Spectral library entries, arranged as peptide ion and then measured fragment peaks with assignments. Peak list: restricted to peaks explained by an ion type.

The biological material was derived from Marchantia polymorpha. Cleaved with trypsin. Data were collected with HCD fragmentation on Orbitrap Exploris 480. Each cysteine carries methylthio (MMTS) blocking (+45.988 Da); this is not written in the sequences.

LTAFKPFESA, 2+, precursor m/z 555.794
120.081	32	imm F
145.097	15	internal-TA-CO
155.081	5	internal-TA-H2O
159.076	59	y(2)-H2O
173.092	17	internal-TA
177.087	59	y(2)
187.144	99	a(2)
197.128	52	b(2)-H2O
199.071	6	internal-ES-H2O
215.139	37	b(2)
217.082	10	internal-ES
217.133	24	internal-PF-CO
245.128	30	internal-PF
268.165	26	b(3)-H2O
276.171	20	internal-FK
277.118	8	internal-FE
288.118	10	y(3)-H2O
306.129	9	y(3)
320.159	11	internal-TAF
374.171	51	internal-PFE
444.259	7	internal-AFKP
461.202	19	internal-PFES
502.266	10	b(9)-H2O++
532.240	12	y(5)-H2O
550.250	100	y(5)
660.332	7	y(6)-H2O
678.345	30	y(6)
807.402	9	y(7)-H2O
825.414	21	y(7)
896.450	35	y(8)
997.497	18	y(9)
Confidence: 0.99

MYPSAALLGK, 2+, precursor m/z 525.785
129.102	11	y(1)-H2O
130.086	5	y(1)-NH3
136.076	24	imm Y
147.113	8	y(1)
186.124	4	y(2)-H2O
204.135	15	y(2)
238.118	6	internal-PSA-H2O
256.129	11	internal-PSA
256.166	5	internal-AAL
267.116	100	a(2)
295.111	8	b(2)
317.219	17	y(3)
327.166	25	internal-PSAA
343.196	5	internal-SAAL
378.734	38	y(8)++
430.300	8	y(4)
440.249	28	internal-PSAAL
501.339	9	y(5)
553.333	13	internal-PSAALL
572.376	18	y(6)
659.407	28	y(7)
756.460	60	y(8)
Confidence: 0.99

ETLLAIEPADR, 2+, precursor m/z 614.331
157.133	5	internal-LA-CO
175.119	30	y(1)
185.128	6	internal-LA
187.144	5	internal-TL-CO
199.180	8	internal-LL-CO
203.102	7	a(2)
213.087	35	b(2)-H2O
215.139	7	internal-TL
227.175	6	internal-LL
231.097	18	b(2)
243.134	3	internal-IE
273.119	3	y(2)-NH3
284.124	4	internal-PAD
298.212	4	internal-LLA
326.171	36	b(3)-H2O
328.224	2	internal-TLL
344.181	15	b(3)
439.255	7	b(4)-H2O
441.209	13	y(4)-NH3
457.264	3	b(4)
458.235	51	y(4)
510.292	5	b(5)-H2O
569.268	5	y(5)-H2O
587.277	28	y(5)
700.361	56	y(6)
771.398	100	y(7)
884.482	44	y(8)
997.565	10	y(9)
Confidence: 0.99

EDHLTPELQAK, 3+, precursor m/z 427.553
129.102	49	y(1)-H2O
130.086	24	y(1)-NH3
147.112	48	y(1)
199.107	20	internal-TP
200.138	9	y(2)-H2O
201.123	15	y(2)-NH3
218.149	49	y(2)
227.102	36	internal-PE
242.149	23	internal-LQ
251.150	13	internal-HL
253.093	15	internal-DH
289.631	22	b(5)-H2O++
313.186	9	internal-LQA
328.197	30	y(3)-H2O
329.181	42	y(3)-NH3
334.191	18	y(6)-H2O++
338.158	9	b(6)-H2O++
340.187	12	internal-PEL
343.197	46	y(6)++
346.207	24	y(3)
364.124	100	b(3)-H2O
382.135	79	b(3)
459.291	73	y(4)
467.226	17	a(4)
468.246	11	internal-PELQ
477.208	36	b(4)-H2O
495.218	23	b(4)
559.255	10	b(10)-NH3++
570.324	38	y(5)-H2O
578.255	60	b(5)-H2O
588.334	44	y(5)
596.266	40	b(5)
685.385	42	y(6)
Confidence: 0.99

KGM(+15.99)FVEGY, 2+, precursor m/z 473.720
120.081	41	imm F
136.076	100	imm Y
182.081	100	y(1)
239.102	48	y(2)
269.161	6	b(3)-CH4SO
333.160	6	b(3)
352.133	11	internal-GM(+15.99)F
452.233	10	a(4)
480.226	15	b(4)
515.297	12	b(5)-CH4SO
551.299	13	a(5)
579.295	17	b(5)
644.340	8	b(6)-CH4SO
701.360	9	b(7)-CH4SO
708.336	11	b(6)
747.353	5	b(7)-H2O
765.358	6	b(7)
Confidence: 0.99